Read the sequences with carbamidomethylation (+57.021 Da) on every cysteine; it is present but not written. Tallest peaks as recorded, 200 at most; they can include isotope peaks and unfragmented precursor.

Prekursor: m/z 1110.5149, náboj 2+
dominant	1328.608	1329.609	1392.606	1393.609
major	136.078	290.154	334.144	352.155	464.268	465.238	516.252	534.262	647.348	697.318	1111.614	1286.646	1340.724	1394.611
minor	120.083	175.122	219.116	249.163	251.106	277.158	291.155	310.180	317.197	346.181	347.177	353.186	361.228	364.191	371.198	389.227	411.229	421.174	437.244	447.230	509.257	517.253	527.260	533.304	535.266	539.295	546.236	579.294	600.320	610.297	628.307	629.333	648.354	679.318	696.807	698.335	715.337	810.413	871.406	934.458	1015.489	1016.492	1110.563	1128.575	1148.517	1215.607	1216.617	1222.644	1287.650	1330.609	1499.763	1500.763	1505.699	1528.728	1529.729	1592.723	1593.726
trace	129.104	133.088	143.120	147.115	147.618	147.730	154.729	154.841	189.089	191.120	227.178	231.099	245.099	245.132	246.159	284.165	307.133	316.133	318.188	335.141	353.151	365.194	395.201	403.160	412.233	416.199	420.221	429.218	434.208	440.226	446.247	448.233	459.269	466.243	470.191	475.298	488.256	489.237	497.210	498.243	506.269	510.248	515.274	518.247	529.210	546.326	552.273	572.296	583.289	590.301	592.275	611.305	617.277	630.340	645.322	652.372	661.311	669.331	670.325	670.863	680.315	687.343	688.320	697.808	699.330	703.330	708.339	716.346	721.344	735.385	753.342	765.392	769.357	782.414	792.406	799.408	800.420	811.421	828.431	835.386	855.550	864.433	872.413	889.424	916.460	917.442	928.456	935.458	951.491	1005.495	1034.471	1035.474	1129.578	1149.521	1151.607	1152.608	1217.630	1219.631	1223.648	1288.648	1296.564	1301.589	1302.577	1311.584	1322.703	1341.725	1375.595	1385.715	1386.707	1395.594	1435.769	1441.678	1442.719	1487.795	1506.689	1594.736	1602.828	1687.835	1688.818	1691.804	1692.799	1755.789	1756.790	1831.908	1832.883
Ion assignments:
175.12 → y1
246.16 → y2
317.20 → y3
464.27 → y4
579.29 → y5
708.34 → y6
871.41 → y7
1034.47 → y8
1148.52 → y9
1392.61 → y11
696.81 → y11++
1505.70 → y12
753.34 → y12++
1592.72 → y13
1755.79 → y14
189.09 → b2
352.16 → b3
465.24 → b4
628.31 → b5
715.34 → b6
828.43 → b7
1328.61 → y11-CH4SO
1375.60 → y11-NH3
1528.73 → y13-CH4SO
334.14 → b3-H2O
447.23 → b4-H2O
610.30 → b5-H2O
810.41 → b7-H2O
437.24 → a4
687.34 → a6
346.18 → int(SYL-H2O)
364.19 → int(SYL)
440.23 → int(YLY)
527.26 → int(SYLY)
120.08 → F immonium
136.08 → Y immonium
365.19 → int(SYL) iso1
448.23 → b4-H2O iso1
466.24 → b4 iso1
611.31 → b5-H2O iso1
716.35 → b6 iso1
811.42 → b7-H2O iso1
872.41 → y7 iso1
1035.47 → y8 iso1
1149.52 → y9 iso1
1329.61 → y11-CH4SO iso1
1330.61 → y11-CH4SO iso2
1393.61 → y11 iso1
1394.61 → y11 iso2
1506.69 → y12 iso1
1529.73 → y13-CH4SO iso1
1593.73 → y13 iso1
1594.74 → y13 iso2
1756.79 → y14 iso1
First choice: TSYLYSIPM[+15.9949]NYYEDFAAR (0.99)
Modified residues: oxidation on M9 | Calculated mass: 2218.9881 Da | Matched intensity: 48% | Cleavages seen: 15 of 17 | Protein match: Acetate kinase (ackA, A0AAW9K028) | Protein positions: 157-174 | Protein's organism: Carnobacterium maltaromaticum | Measured neutral mass: 2219.015 Da
Probable second peptide in the scan: FAAVGSGMNVASLSEM[+15.9949]LQTYK (2+, m/z 1110.55): y1 147.12, b2 219.12, b3 290.15, y2 310.18, y3 411.23, b5 446.25, b7 590.30, y5 652.37, b8 721.34, y6 799.41, b9 835.39, y7 928.46, b10 934.46, b11 1005.50, y8 1015.49, y9 1128.58, y10 1215.61, y11 1286.65, y12 1385.72, y13 1499.76, y15 1687.84

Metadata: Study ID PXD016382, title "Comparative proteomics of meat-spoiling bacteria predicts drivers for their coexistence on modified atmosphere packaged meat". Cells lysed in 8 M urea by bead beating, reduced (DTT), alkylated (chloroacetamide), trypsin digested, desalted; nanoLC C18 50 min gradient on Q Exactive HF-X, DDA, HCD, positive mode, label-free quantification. Protease: trypsin. Mass spectrometer: Q Exactive HF-X. Fragmentation method: HCD.